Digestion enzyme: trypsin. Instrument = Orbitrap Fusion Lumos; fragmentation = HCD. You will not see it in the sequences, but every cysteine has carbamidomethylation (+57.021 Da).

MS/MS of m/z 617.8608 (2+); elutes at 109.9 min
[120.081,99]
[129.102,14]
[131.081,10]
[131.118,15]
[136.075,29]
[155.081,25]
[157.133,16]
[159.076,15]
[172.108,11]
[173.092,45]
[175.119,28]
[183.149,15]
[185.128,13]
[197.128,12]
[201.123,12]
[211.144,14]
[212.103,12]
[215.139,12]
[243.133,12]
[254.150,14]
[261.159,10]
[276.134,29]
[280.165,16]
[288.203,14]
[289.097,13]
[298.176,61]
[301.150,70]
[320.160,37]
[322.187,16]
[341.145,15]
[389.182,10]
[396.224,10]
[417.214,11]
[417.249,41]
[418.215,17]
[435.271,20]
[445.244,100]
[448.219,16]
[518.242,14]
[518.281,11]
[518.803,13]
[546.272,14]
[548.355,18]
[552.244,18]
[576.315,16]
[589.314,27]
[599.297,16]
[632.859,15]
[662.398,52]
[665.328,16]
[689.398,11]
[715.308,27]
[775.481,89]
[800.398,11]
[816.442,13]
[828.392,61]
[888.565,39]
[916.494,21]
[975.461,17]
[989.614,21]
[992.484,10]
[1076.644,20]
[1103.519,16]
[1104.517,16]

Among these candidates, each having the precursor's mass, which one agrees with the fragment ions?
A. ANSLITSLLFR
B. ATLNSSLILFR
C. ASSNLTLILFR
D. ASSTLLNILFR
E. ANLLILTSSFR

D - ASSTLLNILFR. Series b and y, matched ions: 4 for A, 5 for B, 7 for C, 10 for D and 2 for E.

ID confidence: high
Interpreted peaks:
| m/z | ion |
|---|---|
| 120.081 | imm(F) |
| 131.081 | a2 |
| 159.076 | b2 |
| 175.119 | y1 |
| 322.187 | y2 |
| 435.271 | y3 |
| 548.355 | y4 |
| 662.398 | y5 |
| 775.481 | y6 |
| 888.565 | y7 |
| 989.614 | y8 |
| 1076.644 | y9 |